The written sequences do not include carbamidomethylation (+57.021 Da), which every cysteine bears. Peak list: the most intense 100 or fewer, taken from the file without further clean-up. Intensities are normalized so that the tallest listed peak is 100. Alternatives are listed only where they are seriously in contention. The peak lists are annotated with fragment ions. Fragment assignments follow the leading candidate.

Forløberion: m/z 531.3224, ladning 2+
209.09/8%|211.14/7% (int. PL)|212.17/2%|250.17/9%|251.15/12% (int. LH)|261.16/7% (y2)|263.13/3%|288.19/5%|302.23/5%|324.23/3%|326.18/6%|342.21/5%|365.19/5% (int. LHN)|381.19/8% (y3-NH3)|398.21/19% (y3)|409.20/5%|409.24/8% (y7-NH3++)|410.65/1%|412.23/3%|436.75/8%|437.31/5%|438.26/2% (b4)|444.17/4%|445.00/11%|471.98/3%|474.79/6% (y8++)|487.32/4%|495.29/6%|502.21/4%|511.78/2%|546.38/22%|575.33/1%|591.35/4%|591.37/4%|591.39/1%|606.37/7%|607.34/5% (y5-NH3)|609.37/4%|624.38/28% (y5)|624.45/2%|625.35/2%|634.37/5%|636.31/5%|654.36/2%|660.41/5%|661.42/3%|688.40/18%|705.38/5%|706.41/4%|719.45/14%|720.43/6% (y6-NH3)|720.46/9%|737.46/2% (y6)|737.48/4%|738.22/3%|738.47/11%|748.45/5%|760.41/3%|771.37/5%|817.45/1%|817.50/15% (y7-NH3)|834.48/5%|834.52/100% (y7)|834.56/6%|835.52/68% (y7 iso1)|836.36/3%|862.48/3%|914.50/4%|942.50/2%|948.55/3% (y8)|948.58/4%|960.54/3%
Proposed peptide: INPLILHNK
Reliability: firm
PTMs: none; Molecular formula: C49H84N14O12; Error: -8.5 ppm; Share of listed intensity explained: 52%; Cleavages seen: 6 of 8; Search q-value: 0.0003; Protein's organism: Bos taurus; Observed mass: 1060.630 Da; Residues whose order the peaks leave open: N8-K9

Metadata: Organism(s): Bos taurus. The study compares the proteome of bovine embryos developed in vivo (recovered from superovulated, inseminated donors) with embryos produced in vitro, to assess the maternal contribution to early development. Pools of 4 grade-1 embryos at five stages (4-6 cell, 8-12 cell, morula, compact morula, blastocyst) were analysed by label-free quantitative nanoLC-MS/MS, with 3-4 pools per origin and stage. Sample conditions: material: pool of 4 embryos; time: 8-12 cell stage. Proteins were digested with trypsin. Instrument | timsTOF.